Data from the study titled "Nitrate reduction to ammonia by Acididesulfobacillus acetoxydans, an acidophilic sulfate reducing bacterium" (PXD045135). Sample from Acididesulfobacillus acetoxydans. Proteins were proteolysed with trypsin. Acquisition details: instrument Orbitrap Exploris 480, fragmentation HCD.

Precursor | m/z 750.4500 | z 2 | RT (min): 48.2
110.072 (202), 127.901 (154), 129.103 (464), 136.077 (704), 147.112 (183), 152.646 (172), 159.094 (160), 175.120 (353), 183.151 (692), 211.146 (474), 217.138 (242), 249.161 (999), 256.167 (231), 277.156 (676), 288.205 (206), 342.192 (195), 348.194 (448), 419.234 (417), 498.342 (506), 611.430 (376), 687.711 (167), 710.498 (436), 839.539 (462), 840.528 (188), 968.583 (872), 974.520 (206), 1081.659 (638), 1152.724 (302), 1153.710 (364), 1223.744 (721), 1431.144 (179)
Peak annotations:
* 175.120 = y1
* 288.205 = y2
* 498.342 = y4
* 611.430 = y5
* 710.498 = y6
* 839.539 = y7
* 968.583 = y8
* 1081.659 = y9
* 1223.744 = y11
* 277.156 = b2
* 348.194 = b3
* 419.234 = b4
* 249.161 = a2
* 183.151 = internal LP-28
* 211.146 = internal LP
* 256.167 = internal IAA
* 136.077 = imm Y
Proposed peptide: YIAALEEVLPLLR 99%
Modified residues: none; Chemical formula: C71H118N16O19; Bonds covered: 10 of 12; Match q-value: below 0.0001; Residues whose order the peaks leave open: Y1-I2, P10-L11